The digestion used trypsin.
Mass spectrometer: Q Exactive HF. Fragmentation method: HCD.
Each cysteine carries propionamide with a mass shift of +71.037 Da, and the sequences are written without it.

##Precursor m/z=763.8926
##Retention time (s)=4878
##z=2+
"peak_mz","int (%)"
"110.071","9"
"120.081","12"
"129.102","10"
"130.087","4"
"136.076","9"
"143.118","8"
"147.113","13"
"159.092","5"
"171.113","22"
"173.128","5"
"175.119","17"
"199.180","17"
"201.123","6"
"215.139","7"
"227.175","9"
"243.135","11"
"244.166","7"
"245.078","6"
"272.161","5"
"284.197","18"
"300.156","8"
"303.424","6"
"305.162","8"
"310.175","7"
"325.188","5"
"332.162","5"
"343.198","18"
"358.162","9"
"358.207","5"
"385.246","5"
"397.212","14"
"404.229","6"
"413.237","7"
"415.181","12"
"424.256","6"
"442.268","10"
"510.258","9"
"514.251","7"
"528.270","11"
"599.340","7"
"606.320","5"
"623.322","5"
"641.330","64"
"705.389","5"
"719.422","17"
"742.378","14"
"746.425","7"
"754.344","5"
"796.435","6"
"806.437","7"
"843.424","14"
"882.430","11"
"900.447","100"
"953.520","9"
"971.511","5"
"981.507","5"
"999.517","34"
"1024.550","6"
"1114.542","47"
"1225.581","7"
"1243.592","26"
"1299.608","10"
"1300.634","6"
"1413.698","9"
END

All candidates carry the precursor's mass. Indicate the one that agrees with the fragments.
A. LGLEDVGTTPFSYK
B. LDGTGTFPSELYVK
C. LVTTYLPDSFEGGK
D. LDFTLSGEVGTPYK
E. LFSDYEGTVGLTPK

Option: A; peptide: LGLEDVGTTPFSYK. The b and y ion matches total 15 for A, 2 for B, 2 for C, 4 for D and 3 for E.

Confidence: firm
Peak annotations: 900.447 y8 | 641.330 y5 | 1114.542 y10 | 999.517 y9 | 1243.592 y11 | 171.113 b2 | 284.197 b3 | 742.378 y6 | 397.212 y3 | 843.424 y7 | 147.113 y1 | 415.181 internal GLED | 120.081 imm(F) | 528.270 b5 | 882.430 y8-H2O | 243.135 internal LE | 129.102 y1-H2O | 510.258 b5-H2O | 136.076 imm(Y) | 1413.698 y13 | 358.162 internal LED | 300.156 internal GLE | 143.118 a2 | 1225.581 y11-H2O | 413.237 b4 | 310.175 y2 | 215.139 internal LE-CO | 245.078 internal ED | 385.246 a4 | 623.322 y5-H2O | 332.162 internal PFS | 981.507 y9-H2O | 130.087 y1-NH3